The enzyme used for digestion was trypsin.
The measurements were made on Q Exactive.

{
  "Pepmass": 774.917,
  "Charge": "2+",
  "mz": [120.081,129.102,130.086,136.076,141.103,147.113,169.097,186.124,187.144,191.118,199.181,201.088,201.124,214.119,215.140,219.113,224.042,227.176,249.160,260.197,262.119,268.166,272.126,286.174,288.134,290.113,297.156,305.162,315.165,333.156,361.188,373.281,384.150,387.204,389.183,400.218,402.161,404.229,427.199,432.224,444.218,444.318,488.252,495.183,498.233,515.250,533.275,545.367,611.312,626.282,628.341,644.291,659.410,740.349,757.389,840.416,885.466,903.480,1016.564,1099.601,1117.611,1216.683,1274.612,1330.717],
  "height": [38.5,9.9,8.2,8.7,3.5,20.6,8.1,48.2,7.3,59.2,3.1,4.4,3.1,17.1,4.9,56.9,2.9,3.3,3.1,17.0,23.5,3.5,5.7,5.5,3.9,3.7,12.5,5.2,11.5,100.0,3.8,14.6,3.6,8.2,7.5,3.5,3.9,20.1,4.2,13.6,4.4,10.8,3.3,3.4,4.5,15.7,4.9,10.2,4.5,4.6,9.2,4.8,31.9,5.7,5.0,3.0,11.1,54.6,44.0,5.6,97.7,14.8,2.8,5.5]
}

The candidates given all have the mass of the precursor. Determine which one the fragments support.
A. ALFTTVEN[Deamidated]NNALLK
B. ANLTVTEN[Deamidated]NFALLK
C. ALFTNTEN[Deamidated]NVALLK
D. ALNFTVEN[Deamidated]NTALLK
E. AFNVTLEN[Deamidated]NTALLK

E fits best.

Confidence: very strong
Assignments:
imm F: 120.081
y1-H2O: 129.102
y1-NH3: 130.086
y1: 147.113
NV-CO internal: 186.124
TL-CO internal: 187.144
a2: 191.118
LL-CO internal: 199.181
VT internal: 201.124
NV internal: 214.119
TL internal: 215.140
b2: 219.113
LL internal: 227.176
y2: 260.197
FN internal: 262.119
TAL-H2O internal: 268.166
TAL internal: 286.174
NVT-H2O internal: 297.156
a3: 305.162
NVT internal: 315.165
b3: 333.156
FNV internal: 361.188
y3: 373.281
NTAL internal: 400.218
N[Deamidated]NTA internal: 402.161
a4: 404.229
b4: 432.224
y4: 444.318
b5: 533.275
y5: 545.367
b6-H2O: 628.341
y6: 659.410
b7-H2O: 757.389
y8-H2O: 885.466
y8: 903.480
y9: 1016.564
y10-H2O: 1099.601
y10: 1117.611
y11: 1216.683
y12: 1330.717